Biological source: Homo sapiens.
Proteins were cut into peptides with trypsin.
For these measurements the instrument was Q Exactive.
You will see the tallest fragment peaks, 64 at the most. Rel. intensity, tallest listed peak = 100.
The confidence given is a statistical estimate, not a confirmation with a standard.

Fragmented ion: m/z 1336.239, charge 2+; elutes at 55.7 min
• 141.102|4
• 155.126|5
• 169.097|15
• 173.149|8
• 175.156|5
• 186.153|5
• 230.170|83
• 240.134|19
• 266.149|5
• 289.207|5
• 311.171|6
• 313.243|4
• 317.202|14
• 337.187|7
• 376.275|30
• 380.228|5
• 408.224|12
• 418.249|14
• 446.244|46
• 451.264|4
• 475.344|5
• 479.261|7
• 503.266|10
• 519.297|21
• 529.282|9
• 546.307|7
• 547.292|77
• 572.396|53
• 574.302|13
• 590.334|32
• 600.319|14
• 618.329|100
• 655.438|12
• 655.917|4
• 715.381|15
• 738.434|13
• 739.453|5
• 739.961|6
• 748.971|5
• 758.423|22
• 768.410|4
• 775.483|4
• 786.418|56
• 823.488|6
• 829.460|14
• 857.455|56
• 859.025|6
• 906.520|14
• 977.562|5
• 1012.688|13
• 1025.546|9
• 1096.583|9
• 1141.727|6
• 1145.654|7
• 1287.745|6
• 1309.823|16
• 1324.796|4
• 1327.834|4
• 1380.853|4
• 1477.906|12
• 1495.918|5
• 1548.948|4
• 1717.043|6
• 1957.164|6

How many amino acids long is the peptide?
20 amino acid residues.

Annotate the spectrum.
- y1 +K(tmt), 376.28
- y2 +V, 475.34
- y3 +P, 572.40
- b1 +(tmt)-S, 317.20
- b2 +E, 446.24
- b3 +T, 547.29
- b4 +A, 618.33
- b5 +P, 715.38
- b6 +A, 786.42
- b7 +A, 857.46
- b9 +PA, 1025.55
- b10 +A, 1096.58
- y4-H3PO4, 655.44
- y5-H3PO4, 1012.69
- y6-H3PO4, 1141.73
- y8-H3PO4, 1309.82
- y9-H3PO4, 1380.85
- y10-H3PO4, 1477.91
- y10-H3PO4^2+, 739.45
- y11-H3PO4, 1548.95
- y13-H3PO4, 1717.04
- y13-H3PO4^2+, 859.03
- b3-H2O, 529.28
- b4-H2O, 600.32
- b6-H2O, 768.41
- a1, 289.21
- a2, 418.25
- a3, 519.30
- a4, 590.33
- a6, 758.42
- a7, 829.46
- internal AP-CO, 141.10
- internal AP, 169.10
- internal APA, 240.13
- internal PAP, 266.15
- internal APAA, 311.17
- internal PAAP, 337.19
- internal PAAPA, 408.22
- internal PAAPAA, 479.26
- internal PAPAEK(tmt), 823.49
- cleaved tag, 230.17
- y10-H3PO4^2+ 13C, 739.96

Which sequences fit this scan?
1. (tmt)-SETAPAAPAAPAPAEK(tmt)T(ph)PVK(tmt) (99%)

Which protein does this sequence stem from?
Histone H1.4 (H1-4, P10412), residues 2 to 21.